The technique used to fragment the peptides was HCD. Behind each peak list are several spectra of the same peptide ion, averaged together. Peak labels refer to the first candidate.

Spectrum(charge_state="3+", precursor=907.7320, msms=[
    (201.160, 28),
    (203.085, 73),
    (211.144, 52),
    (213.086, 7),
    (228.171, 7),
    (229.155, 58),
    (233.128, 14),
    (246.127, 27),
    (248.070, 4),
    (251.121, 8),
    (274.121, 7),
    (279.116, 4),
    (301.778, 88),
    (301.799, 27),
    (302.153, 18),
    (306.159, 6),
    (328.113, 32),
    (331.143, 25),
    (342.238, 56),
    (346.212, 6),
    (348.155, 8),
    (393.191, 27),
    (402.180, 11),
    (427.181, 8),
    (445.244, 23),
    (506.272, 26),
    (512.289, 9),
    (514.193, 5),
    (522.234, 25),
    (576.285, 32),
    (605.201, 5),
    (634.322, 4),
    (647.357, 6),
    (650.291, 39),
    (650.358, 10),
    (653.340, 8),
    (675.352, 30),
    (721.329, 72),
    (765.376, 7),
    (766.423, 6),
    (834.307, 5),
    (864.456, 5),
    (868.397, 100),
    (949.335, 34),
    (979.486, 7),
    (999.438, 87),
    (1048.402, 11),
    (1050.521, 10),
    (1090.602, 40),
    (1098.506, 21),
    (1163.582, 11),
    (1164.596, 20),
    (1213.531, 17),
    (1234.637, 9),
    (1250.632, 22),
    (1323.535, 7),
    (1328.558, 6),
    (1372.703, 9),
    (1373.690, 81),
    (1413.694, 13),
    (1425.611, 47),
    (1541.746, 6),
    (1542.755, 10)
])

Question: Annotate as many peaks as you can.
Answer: 306.159 is y2 +MR, 393.191 is y3 +S, 522.234 is y4 +E, 650.291 is y5 +Q, 721.329 is y6 +A, 868.397 is y7 +F, 999.438 is y8 +M, 1098.506 is y9 +V, 1213.531 is y10 +D, 1328.558 is y11 +D, 1425.611 is y12 +P, 203.085 is b2 +AM, 302.153 is b3 +V, 512.289 is b5 +PL, 675.352 is b6 +Y, 647.357 is a6, 328.113 is PDD internal, 348.155 is PYS internal, 427.181 is PDDV internal, 634.322 is PLYPY internal

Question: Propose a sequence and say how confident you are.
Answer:
  AMVPLYPYSC[Carbamidomethyl]NPDDVMFAQESMR (almost certain, 99%)